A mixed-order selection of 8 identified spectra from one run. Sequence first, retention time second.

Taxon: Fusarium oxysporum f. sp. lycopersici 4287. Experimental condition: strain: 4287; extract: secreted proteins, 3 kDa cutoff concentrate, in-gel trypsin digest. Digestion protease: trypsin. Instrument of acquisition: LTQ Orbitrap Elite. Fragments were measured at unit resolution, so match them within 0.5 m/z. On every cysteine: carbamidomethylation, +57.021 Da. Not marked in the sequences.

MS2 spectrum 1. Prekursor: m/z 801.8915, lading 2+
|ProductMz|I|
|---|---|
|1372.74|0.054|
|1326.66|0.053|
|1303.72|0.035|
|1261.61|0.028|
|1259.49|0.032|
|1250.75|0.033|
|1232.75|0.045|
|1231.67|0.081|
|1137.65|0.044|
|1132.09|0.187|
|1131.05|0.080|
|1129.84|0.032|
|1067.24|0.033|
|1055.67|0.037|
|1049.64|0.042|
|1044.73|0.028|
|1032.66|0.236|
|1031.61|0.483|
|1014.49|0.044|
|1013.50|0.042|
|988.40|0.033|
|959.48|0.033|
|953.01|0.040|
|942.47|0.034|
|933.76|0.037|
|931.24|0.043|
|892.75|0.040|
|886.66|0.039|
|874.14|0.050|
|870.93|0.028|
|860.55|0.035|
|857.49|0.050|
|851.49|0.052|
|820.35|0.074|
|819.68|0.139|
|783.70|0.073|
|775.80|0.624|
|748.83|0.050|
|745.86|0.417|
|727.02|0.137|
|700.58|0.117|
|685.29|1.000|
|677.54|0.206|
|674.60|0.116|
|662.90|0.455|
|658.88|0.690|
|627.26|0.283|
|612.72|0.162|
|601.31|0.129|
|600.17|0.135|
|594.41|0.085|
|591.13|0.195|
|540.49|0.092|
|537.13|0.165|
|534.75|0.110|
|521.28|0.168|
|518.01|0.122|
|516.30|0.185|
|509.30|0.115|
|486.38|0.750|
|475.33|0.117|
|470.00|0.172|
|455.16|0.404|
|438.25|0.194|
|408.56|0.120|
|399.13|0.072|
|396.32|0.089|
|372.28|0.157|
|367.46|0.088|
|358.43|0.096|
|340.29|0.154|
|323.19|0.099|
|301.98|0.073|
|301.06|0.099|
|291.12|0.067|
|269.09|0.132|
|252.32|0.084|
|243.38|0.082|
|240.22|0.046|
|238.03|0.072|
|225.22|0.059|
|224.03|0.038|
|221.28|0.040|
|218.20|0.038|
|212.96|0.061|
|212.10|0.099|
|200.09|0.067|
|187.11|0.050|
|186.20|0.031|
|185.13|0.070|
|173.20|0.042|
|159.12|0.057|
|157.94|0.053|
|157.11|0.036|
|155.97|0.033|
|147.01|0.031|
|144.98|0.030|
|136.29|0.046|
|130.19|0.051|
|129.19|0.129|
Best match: DANATVPDAFDPNKK
Est. probability: 0.99
Alternative assignments: none close
Annotation:
y1 +K	147.01
y4 +PNK	486.38
y7 +AFD	819.68
y9 +PD	1031.61
y9(2+)	516.30
y11 +TV	1231.67
b2 +DA	187.11
b3 +N	301.06
b4 +A	372.28
y1-H2O	129.19
y9-H2O	1013.50
y9-NH3	1014.49
b5-H2O	455.16
a2	159.12
y9+i	1032.66
y11+i	1232.75
Eluted at 41.6 min

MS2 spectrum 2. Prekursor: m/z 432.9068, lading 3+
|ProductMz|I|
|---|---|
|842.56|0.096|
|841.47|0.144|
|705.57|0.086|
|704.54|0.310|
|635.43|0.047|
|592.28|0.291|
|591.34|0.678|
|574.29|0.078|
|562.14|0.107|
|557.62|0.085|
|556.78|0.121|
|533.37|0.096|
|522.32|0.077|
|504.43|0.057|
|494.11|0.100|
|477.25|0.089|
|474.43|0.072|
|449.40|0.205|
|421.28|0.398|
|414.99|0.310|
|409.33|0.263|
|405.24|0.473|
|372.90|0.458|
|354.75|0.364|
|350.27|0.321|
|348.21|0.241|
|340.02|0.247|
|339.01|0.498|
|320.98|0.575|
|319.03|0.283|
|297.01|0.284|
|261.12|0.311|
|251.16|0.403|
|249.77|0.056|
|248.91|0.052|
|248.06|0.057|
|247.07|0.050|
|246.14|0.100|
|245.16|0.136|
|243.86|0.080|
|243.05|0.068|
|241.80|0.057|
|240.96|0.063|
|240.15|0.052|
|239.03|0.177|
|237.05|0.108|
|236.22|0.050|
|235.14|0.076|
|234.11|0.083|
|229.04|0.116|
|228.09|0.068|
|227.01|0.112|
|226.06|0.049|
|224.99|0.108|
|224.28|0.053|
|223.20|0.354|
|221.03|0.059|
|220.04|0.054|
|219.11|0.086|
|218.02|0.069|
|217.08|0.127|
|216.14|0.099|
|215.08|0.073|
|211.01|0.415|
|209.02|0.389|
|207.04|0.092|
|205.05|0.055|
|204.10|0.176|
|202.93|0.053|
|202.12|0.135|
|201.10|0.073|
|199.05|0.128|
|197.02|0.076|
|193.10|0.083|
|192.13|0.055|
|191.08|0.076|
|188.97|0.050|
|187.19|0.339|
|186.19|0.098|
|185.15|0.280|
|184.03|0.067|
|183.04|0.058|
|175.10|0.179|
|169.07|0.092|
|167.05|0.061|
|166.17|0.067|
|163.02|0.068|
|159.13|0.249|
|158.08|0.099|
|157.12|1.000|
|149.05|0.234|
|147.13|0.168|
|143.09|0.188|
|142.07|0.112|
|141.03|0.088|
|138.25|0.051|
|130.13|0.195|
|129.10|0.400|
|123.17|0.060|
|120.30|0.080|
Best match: ALTGIHIWGSGGK
Est. probability: 0.99
Alternative assignments: none close
Annotation:
y1 +K	147.13
y2 +G	204.10
y3 +G	261.12
y4 +S	348.21
y5 +G	405.24
y6 +W	591.34
y7 +I	704.54
y8 +H	841.47
y8(2+)	421.28
y11(2+) +TGI	556.78
b2 +AL	185.15
y1-H2O	129.10
y6-NH3	574.29
a2	157.12
immonium W	159.13
y6+i	592.28
y7+i	705.57
y8+i	842.56
Eluted at 51.9 min

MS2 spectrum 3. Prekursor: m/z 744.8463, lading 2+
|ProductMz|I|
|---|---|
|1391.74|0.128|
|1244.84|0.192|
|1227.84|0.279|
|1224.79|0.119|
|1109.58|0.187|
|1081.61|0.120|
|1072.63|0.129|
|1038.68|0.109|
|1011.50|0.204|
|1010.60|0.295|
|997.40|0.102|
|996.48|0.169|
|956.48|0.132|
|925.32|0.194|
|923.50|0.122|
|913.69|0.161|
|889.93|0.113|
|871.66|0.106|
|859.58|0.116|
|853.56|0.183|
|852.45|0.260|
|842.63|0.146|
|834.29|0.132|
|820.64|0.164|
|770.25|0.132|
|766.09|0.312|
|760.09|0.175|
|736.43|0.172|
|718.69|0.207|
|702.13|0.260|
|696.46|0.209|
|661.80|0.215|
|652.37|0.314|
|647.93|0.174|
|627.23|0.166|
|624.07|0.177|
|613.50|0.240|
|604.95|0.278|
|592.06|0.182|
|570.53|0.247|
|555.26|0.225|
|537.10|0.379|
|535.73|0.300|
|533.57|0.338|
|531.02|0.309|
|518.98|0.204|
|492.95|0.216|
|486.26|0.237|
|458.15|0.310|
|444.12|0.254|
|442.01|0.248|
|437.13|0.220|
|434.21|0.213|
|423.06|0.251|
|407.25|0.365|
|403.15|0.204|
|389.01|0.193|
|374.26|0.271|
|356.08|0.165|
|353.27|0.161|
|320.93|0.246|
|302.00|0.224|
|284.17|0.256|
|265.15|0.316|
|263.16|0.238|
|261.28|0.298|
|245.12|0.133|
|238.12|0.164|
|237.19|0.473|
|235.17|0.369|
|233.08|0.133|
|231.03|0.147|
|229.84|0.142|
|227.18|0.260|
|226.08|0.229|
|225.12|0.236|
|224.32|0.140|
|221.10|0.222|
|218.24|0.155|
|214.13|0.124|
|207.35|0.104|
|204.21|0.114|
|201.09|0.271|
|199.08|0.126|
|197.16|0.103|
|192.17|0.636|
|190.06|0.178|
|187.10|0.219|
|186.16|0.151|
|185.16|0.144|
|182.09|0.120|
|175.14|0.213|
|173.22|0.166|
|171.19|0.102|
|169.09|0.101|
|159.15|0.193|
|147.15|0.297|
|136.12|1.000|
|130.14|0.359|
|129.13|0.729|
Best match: YTGEDASIDYLGGK
Est. probability: 0.99
Alternative assignments: none close
Annotation:
y1 +K	147.15
y2 +G	204.21
y3 +G	261.28
y4 +L	374.26
y6 +DY	652.37
y8 +SI	852.45
y9 +A	923.50
y10 +D	1038.68
b2 +YT	265.15
y1-H2O	129.13
y2-H2O	186.16
y2-NH3	187.10
a2	237.19
y8+i	853.56
Eluted at 55.3 min

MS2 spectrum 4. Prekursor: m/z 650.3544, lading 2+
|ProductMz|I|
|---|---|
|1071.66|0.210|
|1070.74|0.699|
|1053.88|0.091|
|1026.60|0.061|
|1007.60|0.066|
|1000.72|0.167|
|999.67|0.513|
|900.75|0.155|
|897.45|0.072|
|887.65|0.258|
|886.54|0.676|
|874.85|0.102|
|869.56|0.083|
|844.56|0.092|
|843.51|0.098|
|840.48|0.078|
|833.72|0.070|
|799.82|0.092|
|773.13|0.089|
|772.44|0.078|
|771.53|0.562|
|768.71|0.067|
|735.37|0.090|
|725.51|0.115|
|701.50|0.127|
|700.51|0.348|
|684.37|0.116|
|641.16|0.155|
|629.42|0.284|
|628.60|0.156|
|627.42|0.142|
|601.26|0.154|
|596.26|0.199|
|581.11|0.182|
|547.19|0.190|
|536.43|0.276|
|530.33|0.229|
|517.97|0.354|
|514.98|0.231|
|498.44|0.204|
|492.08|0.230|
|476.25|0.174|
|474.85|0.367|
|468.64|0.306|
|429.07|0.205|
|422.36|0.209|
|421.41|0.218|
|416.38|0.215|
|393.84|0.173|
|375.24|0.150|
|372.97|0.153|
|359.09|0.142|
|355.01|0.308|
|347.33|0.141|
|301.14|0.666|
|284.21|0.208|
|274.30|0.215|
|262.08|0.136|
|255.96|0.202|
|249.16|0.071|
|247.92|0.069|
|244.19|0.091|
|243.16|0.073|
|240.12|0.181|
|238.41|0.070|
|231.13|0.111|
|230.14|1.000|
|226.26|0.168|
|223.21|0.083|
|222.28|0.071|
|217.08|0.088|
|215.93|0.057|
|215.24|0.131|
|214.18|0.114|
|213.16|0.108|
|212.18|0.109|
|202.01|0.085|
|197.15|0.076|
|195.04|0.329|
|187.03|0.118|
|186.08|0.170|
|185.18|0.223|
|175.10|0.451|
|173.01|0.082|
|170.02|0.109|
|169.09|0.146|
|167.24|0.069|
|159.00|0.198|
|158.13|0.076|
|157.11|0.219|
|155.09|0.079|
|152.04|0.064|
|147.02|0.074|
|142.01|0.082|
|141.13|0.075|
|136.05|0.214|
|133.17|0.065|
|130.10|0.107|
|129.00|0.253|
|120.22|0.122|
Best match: TQALDAAVNAAVR
Est. probability: 0.99
Alternative assignments: none close
Annotation:
y1 +R	175.10
y2 +V	274.30
y4 +AA	416.38
y5 +N	530.33
y6 +V	629.42
y7 +A	700.51
y8 +A	771.53
y9 +D	886.54
y10 +L	999.67
y11 +A	1070.74
b2 +TQ	230.14
b3 +A	301.14
b11	1026.60
y9-NH3	869.56
b2-H2O	212.18
b3-NH3	284.21
y7+i	701.50
y8+i	772.44
y9+i	887.65
y10+i	1000.72
y11+i	1071.66
Eluted at 51.9 min

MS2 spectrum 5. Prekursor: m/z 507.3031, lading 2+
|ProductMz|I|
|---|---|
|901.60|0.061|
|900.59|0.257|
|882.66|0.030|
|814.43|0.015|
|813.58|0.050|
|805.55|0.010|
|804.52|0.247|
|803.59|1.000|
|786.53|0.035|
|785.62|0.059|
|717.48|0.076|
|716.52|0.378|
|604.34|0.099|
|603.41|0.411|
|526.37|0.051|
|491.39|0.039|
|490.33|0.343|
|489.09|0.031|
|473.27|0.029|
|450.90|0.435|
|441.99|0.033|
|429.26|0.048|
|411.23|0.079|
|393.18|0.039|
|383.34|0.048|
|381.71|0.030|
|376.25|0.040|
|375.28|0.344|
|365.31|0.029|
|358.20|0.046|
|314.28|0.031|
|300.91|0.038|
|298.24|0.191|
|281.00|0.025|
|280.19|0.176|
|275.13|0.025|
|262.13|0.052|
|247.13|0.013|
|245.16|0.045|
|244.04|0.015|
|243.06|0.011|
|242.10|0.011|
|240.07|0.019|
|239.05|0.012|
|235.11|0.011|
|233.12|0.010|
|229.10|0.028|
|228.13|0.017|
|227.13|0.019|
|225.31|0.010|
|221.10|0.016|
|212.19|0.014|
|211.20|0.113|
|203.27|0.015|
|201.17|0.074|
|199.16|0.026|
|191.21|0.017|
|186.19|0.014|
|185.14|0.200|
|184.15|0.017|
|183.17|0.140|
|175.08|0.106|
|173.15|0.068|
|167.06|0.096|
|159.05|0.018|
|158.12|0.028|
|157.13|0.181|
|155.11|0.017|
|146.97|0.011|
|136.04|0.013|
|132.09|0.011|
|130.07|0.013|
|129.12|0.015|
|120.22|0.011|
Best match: LPSLLDISR
Est. probability: 0.99
Alternative assignments: none close
Annotation:
y1 +R	175.08
y2 +S	262.13
y3 +I	375.28
y4 +D	490.33
y5 +L	603.41
y6 +L	716.52
y7 +S	803.59
y8 +P	900.59
y8(2+)	450.90
b2 +LP	211.20
b3 +S	298.24
b4 +L	411.23
y1-H2O	157.13
y2-NH3	245.16
y3-NH3	358.20
y4-NH3	473.27
y8-H2O	882.66
b3-H2O	280.19
a2	183.17
a4	383.34
y3+i	376.25
y4+i	491.39
y5+i	604.34
y6+i	717.48
y7+i	804.52
y8+i	901.60
Eluted at 79.5 min

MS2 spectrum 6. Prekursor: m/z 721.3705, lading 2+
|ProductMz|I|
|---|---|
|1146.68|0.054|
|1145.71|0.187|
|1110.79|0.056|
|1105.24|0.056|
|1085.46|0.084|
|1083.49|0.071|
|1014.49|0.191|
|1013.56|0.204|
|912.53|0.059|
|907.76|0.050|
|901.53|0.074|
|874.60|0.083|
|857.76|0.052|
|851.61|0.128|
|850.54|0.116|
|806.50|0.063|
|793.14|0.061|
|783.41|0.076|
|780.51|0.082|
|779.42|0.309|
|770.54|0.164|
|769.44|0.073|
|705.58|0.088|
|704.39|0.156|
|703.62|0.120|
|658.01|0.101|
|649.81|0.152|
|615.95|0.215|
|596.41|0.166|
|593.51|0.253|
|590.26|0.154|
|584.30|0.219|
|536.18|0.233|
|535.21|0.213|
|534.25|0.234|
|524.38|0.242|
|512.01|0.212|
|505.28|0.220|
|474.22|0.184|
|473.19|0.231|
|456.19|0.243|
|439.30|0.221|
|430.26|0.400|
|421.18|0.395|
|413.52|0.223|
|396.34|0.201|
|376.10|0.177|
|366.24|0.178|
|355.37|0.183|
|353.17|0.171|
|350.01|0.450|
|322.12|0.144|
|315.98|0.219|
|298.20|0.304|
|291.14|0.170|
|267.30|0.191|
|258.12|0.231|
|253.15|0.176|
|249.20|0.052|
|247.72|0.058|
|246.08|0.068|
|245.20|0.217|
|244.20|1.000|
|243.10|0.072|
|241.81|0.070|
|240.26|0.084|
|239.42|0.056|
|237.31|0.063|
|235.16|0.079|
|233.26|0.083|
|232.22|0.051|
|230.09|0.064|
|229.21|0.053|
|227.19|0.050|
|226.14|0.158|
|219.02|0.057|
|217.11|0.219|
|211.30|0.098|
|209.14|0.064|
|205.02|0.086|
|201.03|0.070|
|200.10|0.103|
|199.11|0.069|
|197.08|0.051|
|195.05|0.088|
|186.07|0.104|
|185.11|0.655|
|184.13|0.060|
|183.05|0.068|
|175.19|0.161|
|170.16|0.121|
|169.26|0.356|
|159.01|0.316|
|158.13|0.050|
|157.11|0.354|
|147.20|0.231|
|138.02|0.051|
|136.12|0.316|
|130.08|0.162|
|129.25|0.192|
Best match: LAIMYAWYWPK
Est. probability: 0.99
Alternative assignments: none close
Annotation:
y1 +K	147.20
y2 +P	244.20
y3 +W	430.26
y5 +WY	779.42
y6 +A	850.54
y7 +Y	1013.56
b2 +LA	185.11
b3 +I	298.20
y2-H2O	226.14
a2	157.11
immonium Y	136.12
immonium W	159.01
y5+i	780.51
Eluted at 109.1 min

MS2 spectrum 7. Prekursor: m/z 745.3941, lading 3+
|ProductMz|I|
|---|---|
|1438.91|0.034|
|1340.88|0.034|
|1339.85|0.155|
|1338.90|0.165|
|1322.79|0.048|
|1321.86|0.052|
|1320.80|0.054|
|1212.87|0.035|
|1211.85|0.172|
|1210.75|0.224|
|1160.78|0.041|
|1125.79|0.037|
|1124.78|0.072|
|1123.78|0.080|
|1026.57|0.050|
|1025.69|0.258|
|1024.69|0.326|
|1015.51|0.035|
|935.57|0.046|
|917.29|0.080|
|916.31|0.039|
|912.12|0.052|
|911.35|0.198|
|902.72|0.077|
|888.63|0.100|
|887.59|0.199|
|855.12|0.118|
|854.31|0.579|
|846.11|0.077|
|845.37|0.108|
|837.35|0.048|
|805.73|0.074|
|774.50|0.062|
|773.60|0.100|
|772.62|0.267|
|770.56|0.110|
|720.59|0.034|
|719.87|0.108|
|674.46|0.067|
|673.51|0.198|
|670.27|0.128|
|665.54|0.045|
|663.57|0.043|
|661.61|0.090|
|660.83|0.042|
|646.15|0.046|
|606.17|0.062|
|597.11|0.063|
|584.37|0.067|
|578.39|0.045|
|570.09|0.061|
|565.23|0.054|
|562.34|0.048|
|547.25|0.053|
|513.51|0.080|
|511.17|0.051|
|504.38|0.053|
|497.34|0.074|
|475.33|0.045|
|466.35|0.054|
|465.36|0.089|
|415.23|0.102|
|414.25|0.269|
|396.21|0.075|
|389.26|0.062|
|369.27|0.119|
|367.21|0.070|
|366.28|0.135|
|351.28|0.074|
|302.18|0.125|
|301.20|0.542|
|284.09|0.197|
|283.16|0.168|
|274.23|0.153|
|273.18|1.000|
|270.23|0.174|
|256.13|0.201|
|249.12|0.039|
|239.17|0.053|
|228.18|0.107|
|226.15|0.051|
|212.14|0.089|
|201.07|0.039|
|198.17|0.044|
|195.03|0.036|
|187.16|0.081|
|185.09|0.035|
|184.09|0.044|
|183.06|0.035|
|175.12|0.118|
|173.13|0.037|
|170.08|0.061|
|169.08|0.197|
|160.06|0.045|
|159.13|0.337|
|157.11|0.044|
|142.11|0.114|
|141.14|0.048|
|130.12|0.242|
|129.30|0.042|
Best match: NWINPATVQSVHDVGLNTIR
Est. probability: 0.99
Alternative assignments: none close
Annotation:
y1 +R	175.12
y6	673.51
y7 +V	772.62
y8 +D	887.59
y9 +H	1024.69
y10 +V	1123.78
y10(2+)	562.34
y12 +QS	1338.90
y12(2+)	670.27
y13(2+) +V	719.87
y15(2+) +AT	805.73
y16(2+) +P	854.31
y17(2+) +N	911.35
b2 +NW	301.20
b3 +I	414.25
y2-H2O	270.23
y12-H2O	1320.80
b2-H2O	283.16
a2	273.18
y11 or b11	1210.75
immonium W	159.13
b3+i	415.23
y7+i	773.60
y8+i	888.63
y9+i	1025.69
y12-H2O+i	1321.86
y12+i	1339.85
Eluted at 78.2 min

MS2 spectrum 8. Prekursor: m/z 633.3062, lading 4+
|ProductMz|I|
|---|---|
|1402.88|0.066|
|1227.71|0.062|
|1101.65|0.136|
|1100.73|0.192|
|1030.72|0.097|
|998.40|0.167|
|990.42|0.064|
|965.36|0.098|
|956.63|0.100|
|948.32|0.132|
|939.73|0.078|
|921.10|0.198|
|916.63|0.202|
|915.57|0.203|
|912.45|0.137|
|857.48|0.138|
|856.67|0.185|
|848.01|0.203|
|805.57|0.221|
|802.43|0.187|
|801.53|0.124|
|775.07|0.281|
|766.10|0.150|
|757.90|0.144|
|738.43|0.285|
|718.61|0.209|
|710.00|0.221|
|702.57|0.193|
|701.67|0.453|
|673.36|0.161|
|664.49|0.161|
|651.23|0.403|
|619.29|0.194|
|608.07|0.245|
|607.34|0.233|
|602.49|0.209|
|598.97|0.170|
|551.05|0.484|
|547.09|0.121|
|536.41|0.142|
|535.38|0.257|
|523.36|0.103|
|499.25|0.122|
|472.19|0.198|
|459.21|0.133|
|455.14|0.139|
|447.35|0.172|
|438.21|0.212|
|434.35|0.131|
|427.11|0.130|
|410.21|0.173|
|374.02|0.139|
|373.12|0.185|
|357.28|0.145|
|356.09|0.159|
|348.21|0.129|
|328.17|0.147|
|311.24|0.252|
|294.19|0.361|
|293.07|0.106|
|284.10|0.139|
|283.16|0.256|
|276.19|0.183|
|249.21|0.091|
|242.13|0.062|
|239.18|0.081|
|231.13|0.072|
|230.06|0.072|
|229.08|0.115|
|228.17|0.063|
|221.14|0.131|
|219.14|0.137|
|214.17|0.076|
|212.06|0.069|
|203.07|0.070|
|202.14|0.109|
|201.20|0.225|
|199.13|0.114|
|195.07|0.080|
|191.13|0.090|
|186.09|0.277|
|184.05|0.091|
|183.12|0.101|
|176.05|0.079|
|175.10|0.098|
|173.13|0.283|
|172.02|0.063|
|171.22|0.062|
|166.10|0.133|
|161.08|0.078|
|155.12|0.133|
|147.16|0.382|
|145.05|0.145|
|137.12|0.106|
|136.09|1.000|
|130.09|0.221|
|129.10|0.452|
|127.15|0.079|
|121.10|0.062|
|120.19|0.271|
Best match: SGNNVM(+15.99)AEYFTSLGKNHELQFK
Est. probability: 0.99
Alternative assignments: none close
Annotation:
y1 +K	147.16
y2 +F	294.19
y4 +LQ	535.38
y5 +E	664.49
y6 +H	801.53
y7 +N	915.57
y9 +GK	1100.73
y9(2+)	551.05
y11(2+) +SL	651.23
y12(2+) +T	701.67
y13(2+) +F	775.07
y15(2+) +EY	921.10
y16(2+) +A	956.63
b2 +SG	145.05
b4 +NN	373.12
b5 +V	472.19
b6 +M(+15.99)	619.29
b18(2+)	998.40
y1-H2O	129.10
y2-H2O	276.19
b2-H2O	127.15
b3-NH3	242.13
b4-NH3	356.09
b5-NH3	455.14
b7-NH3	673.36
b8-NH3	802.43
b9-NH3	965.36
y14(2+) or b16-H2O(2+)	856.67
immonium F	120.19
immonium Y	136.09
y9+i	1101.65
Eluted at 81.6 min